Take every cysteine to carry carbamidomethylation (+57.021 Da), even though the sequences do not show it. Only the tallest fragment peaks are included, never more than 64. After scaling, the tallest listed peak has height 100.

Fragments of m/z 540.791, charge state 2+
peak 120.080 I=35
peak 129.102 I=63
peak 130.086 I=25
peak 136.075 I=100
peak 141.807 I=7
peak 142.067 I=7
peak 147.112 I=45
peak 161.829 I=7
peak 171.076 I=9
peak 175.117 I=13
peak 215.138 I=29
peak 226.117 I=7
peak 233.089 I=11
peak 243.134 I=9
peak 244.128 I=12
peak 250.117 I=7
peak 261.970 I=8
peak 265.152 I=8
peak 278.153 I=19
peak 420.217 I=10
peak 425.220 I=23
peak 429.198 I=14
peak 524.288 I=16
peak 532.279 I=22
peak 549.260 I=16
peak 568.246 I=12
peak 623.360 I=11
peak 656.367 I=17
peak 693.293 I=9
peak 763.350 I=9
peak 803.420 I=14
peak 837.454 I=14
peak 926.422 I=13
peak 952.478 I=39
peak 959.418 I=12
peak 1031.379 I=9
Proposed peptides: {"KDDVVVFMK": 0.99}
Explained intensity: 55% | Bonds covered: 7 of 8 | From protein: Glutaredoxin-related protein 5, mitochondrial (glrx-5, Q9XTU9) | Position in protein: 44-52
Identified fragments:
120.080,Imm-F
129.102,y(1)-18
130.086,y(1)-17
147.112,y(1)
226.117,b(2)-18
244.128,b(2)
278.153,y(2)
425.220,y(3)
429.198,internal DDVV
524.288,y(4)
532.279,parent-17^2
623.360,y(5)
656.367,b(6)
803.420,b(7)
837.454,y(7)
952.478,y(8)

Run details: The sample was obtained from Caenorhabditis elegans. Digested with trypsin. MS/MS on Orbitrap Exploris 480, fragmentation by HCD.